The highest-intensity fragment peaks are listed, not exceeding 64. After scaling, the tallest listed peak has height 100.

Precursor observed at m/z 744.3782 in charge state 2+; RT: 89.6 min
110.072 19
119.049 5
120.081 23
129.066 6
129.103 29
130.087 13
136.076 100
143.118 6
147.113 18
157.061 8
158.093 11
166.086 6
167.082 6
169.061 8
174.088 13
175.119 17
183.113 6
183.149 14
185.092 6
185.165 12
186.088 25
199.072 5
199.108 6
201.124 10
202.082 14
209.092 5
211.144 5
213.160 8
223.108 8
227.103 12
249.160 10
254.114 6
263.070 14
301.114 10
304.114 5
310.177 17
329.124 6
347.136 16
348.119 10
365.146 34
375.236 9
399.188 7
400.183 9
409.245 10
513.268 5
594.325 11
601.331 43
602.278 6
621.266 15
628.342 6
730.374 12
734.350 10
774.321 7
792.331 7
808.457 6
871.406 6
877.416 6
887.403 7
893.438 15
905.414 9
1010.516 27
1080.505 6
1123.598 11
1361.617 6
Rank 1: NSYISDTLGQVYK - very high
Chemical formula: C66H102N16O23
Precursor error: +7.7 ppm
Cleavages seen: 8 of 12
Observed mass: 1486.742 Da
Peak identities:
110.072 19 n/a
119.049 5 n/a
120.081 23 n/a
129.066 6 n/a
129.103 29 y1-H2O
130.087 13 y1-NH3
136.076 100 imm. Y
143.118 6 n/a
147.113 18 y1
157.061 8 n/a
158.093 11 n/a
166.086 6 n/a
167.082 6 n/a
169.061 8 n/a
174.088 13 a2
175.119 17 n/a
183.113 6 n/a
183.149 14 n/a
185.092 6 n/a
185.165 12 n/a
186.088 25 n/a
199.072 5 n/a
199.108 6 n/a
201.124 10 n/a
202.082 14 b2
209.092 5 n/a
211.144 5 n/a
213.160 8 n/a
223.108 8 n/a
227.103 12 n/a
249.160 10 n/a
254.114 6 n/a
263.070 14 n/a
301.114 10 n/a
304.114 5 SDT internal
310.177 17 y2
329.124 6 n/a
347.136 16 b3-H2O
348.119 10 b3-NH3
365.146 34 b3
375.236 9 n/a
399.188 7 n/a
400.183 9 n/a
409.245 10 y3
513.268 5 n/a
594.325 11 y5
601.331 43 n/a
602.278 6 n/a
621.266 15 n/a
628.342 6 n/a
730.374 12 n/a
734.350 10 n/a
774.321 7 n/a
792.331 7 n/a
808.457 6 y7
871.406 6 n/a
877.416 6 n/a
887.403 7 n/a
893.438 15 n/a
905.414 9 n/a
1010.516 27 y9
1080.505 6 n/a
1123.598 11 y10
1361.617 6 n/a

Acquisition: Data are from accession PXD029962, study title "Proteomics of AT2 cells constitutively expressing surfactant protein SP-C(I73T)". Sample: Mus musculus. Proteomic comparison of isolated lung alveolar type 2 cells from postnatal day 21 mice. Mice carry the surfactant protein C I73T knock-in mutation, with or without AT2-specific Emc3 deletion, and are compared with controls. The aim is to see how Emc3 loss changes the proteome altered by the mutation. Recorded for this sample: strain: C57BL/6J; material: isolated lung alveolar type 2 cells; genotype: wild type (WT/CreERT). The proteins had been digested by trypsin. Instrument = Q Exactive HF; fragmentation = HCD.